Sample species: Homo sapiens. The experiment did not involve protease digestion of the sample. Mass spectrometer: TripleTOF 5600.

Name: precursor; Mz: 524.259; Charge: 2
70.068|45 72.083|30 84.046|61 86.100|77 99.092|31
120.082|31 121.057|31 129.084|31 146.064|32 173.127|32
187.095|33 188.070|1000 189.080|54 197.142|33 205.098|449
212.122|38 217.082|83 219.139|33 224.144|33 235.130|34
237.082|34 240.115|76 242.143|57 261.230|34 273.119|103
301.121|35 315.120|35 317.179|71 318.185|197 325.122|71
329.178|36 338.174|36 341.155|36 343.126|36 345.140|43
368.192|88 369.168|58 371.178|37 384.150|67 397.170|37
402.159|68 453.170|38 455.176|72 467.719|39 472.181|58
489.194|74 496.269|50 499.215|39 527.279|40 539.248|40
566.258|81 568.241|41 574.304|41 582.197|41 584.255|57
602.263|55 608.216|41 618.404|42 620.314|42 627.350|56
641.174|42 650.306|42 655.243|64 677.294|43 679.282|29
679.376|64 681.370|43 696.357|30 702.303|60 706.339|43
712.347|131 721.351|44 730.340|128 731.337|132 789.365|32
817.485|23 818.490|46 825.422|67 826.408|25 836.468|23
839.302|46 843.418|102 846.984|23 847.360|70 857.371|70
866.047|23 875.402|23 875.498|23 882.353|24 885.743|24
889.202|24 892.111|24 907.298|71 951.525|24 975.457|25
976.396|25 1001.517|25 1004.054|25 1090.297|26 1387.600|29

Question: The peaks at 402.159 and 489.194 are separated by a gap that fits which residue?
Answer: The spacing comes out at 87.035. That corresponds to serine (S), residue mass 87.032.

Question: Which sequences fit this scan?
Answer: SEQGSLQLW
Probability correct: 99%

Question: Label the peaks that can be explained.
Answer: 84.046 -> immonium E-H2O, 205.098 -> y1, 217.082 -> b2, 273.119 -> QGS internal, 318.185 -> y2, 329.178 -> SLQ internal, 345.140 -> b3, 384.150 -> b4-H2O, 402.159 -> b4, 489.194 -> b5, 584.255 -> b6-H2O, 602.263 -> b6, 730.340 -> b7, 825.422 -> b8-H2O, 826.408 -> b8-NH3, 843.418 -> b8

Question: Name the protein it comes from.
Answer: WD repeat-containing protein 36 (WDR36, Q8NI36), residues 168 to 176.

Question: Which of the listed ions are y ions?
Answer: y1 and y2.

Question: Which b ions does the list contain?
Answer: b2, b3, b4, b5, b6, b7 and b8.

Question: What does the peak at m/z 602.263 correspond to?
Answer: m/z 602.263 represents b6, namely the first 6 residues (SEQGSL), charge 1+.